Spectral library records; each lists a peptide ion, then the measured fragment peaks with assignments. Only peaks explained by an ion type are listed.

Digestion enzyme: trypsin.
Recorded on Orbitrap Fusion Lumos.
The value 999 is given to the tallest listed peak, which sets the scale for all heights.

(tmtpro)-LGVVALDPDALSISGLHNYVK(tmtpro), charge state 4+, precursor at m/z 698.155
110.071	342	immonium H
305.213	194	tag ion
418.298	671	b1
451.318	999	y1
475.319	364	b2
550.382	390	y2
574.384	931	b3
611.349	394	y8 2+
673.451	769	b4
711.403	441	y10 2+
744.490	874	b5
827.497	348	y4
909.502	658	y14 2+
972.602	314	b7
1404.776	187	y10-NH3
Probability: 99%

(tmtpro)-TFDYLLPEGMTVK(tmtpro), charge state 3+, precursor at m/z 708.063
136.075	128	immonium Y
199.107	159	int PE-CO
227.102	224	int PE
284.123	418	int PEG
305.214	66	tag ion
406.261	107	b1
451.318	960	y1
533.299	187	y7 2+
550.388	428	y2
553.329	75	b2
651.435	459	y3
668.355	742	b3
782.475	75	y4
803.424	86	a4
831.417	999	b4
839.496	264	y5
916.509	144	a5
944.500	853	b5
1057.585	426	b6
1065.596	206	y7
Probability: 99%